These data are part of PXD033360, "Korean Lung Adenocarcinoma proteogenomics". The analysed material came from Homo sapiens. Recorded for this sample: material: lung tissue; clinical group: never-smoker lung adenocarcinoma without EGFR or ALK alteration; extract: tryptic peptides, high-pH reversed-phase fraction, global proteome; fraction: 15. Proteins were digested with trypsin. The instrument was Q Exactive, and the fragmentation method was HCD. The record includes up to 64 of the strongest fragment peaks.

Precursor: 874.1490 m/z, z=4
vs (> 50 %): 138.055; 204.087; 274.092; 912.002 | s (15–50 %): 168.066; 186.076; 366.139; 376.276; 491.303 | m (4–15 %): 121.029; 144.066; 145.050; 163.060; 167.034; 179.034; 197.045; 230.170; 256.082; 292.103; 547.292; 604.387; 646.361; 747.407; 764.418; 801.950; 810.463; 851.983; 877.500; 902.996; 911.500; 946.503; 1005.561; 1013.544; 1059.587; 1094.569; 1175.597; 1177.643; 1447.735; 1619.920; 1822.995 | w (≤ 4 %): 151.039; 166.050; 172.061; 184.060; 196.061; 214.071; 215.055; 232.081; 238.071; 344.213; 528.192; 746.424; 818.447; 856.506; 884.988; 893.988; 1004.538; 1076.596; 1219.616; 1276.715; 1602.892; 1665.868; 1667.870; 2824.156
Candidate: [+229.1629]-N[+1872.6505]VTAQIC[+57.0215]IDK[+229.1629] via the M+1 peak
Confidence: 90%
Explained intensity: 77%
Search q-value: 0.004
Species: Homo sapiens
Precursor neutral mass: 3492.567 Da (M+1 peak)
Residues whose order the peaks leave open: none
Fragment ions: 376.276: y1, 491.303: y2, 604.387: y3, 764.418: y4, 877.500: y5, 1005.561: y6, 1076.596: y7, 1177.643: y8, 1276.715: y9, 344.213: b1, 856.506: b6, 138.055: HexNAc fragment, 144.066: HexNAc fragment, 168.066: HexNAc-2H2O, 186.076: HexNAc-H2O, 204.087: HexNAc, 274.092: NeuAc-H2O, 292.103: NeuAc, 366.139: HexHexNAc, 528.192: Hex2HexNAc, 810.463: Y0 2+, 912.002: Y1 2+, 1013.544: Y2 2+, 1094.569: Y3 2+, 1175.597: Y4 2+, 1619.920: Y0, 1822.995: Y1, 230.170: intact tag